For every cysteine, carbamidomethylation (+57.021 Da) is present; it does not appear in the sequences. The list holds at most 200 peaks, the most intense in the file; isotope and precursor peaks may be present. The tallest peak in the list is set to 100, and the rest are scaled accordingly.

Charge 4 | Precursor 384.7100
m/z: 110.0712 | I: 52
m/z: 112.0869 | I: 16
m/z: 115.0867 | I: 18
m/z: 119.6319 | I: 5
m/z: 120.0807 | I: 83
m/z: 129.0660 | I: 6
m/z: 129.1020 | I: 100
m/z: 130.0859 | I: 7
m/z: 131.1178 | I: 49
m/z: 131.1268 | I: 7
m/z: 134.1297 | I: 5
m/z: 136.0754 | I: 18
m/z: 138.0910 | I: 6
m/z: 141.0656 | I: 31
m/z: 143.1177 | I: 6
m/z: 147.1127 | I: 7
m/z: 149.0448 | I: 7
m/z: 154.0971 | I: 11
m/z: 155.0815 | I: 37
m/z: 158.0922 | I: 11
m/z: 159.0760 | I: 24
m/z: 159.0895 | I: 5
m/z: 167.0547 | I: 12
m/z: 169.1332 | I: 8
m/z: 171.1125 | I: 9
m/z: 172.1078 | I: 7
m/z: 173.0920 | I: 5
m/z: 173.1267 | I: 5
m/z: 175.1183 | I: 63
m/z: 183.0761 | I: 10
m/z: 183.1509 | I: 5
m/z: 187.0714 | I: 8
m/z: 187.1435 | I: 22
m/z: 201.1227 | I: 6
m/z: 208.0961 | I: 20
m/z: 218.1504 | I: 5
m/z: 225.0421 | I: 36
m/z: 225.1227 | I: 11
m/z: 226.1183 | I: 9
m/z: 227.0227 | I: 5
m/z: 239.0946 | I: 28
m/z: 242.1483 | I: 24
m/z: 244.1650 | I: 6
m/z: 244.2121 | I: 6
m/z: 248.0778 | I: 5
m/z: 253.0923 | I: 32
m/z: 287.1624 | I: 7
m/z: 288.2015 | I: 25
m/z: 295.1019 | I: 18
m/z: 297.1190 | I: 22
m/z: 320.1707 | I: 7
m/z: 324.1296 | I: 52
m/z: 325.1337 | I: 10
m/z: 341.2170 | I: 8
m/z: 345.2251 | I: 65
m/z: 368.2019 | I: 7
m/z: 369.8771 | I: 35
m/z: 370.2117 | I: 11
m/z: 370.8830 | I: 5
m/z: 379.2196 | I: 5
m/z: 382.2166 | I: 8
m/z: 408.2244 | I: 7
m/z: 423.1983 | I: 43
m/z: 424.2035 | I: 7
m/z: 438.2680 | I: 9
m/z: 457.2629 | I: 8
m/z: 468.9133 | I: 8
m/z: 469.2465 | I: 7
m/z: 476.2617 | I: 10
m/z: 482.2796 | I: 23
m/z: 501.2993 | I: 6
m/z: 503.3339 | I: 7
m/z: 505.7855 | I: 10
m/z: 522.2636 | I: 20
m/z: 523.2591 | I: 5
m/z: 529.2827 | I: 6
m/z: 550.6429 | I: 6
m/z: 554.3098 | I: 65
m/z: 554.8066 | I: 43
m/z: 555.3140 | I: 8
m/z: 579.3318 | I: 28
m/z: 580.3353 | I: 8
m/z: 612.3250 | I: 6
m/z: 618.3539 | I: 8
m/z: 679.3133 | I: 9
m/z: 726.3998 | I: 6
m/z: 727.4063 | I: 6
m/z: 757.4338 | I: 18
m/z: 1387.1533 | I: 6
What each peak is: 120.0807: imm F; 554.3098: y9²⁺; 345.2251: y3; 175.1183: y1; 110.0712: imm H; 554.8066: y9²⁺ M+1; 369.8771: y9³⁺; 579.3318: y5; 288.2015: y2; 242.1483: b2; 482.2796: y4; 112.0869: imm R-NH3; 158.0922: y1-NH3; 370.2117: y9³⁺ M+1; 225.1227: b2-NH3; 505.7855: y8²⁺; 382.2166: PQR internal; 580.3353: y5 M+1; 408.2244: y10³⁺; 726.3998: y6; 529.2827: PQRF internal; 727.4063: y6 M+1
Peptide: LQADPQRFPHGIR picked at isotope +1 - 90%
Elemental formula: C68H107N23O18 | Precursor neutral mass: 1534.811 Da (M+1 peak) | Order not fixed by the main ion series: L1-Q2, Q6-R7

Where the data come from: This one is from Homo sapiens. Proteolytic enzyme: trypsin. Fragmentation technique: HCD.